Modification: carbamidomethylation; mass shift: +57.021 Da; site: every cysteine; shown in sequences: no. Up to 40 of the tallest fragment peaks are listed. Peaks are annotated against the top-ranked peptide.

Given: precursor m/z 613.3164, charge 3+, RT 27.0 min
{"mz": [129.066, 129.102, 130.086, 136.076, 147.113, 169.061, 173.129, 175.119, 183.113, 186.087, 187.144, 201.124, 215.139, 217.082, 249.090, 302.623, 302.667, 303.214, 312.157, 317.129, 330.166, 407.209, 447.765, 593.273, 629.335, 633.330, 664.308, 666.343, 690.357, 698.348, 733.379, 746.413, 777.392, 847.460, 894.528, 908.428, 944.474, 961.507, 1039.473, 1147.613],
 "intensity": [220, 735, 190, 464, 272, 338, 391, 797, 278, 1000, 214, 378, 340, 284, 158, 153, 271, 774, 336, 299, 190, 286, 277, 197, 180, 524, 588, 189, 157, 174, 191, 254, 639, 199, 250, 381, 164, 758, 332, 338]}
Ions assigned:
175.119 → y1
303.214 → y2
961.507 → y8
633.330 → y5
173.129 → a2
201.124 → b2
1147.613 → y10
312.157 → b3-H2O
183.113 → b2-H2O
746.413 → y6
847.460 → y7
330.166 → b3
698.348 → y12^2
944.474 → y8-NH3
Best candidate: ISELTM[+15.9949]SVNTLTNDKR
Reliability: confident
Mods: oxidation on M6
Molecular formula: C75H132N22O29S
Monoisotopic mass: 1836.9251 Da
Precursor mass error: +1.2 ppm
Matched intensity: 39%
Order not fixed by the main ion series: I1-S2, T5-M6, S7-V8, T12-D14

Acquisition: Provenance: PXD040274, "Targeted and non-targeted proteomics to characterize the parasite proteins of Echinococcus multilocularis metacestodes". The biological material was derived from Echinococcus multilocularis. The study characterises the proteome of in vitro grown Echinococcus multilocularis metacestodes, comparing vesicle tissue, vesicle fluid and conditioned culture medium, plus vesicle fluid from infected mice, and uses targeted proteomics to follow uptake of HA-tagged antigen B subunits. Sample conditions: material: metacestode vesicle tissue; method: nanoLC C18, Q Exactive, data-dependent label-free. Enzymatic digestion was performed using trypsin. Tandem mass spectra were obtained by HCD.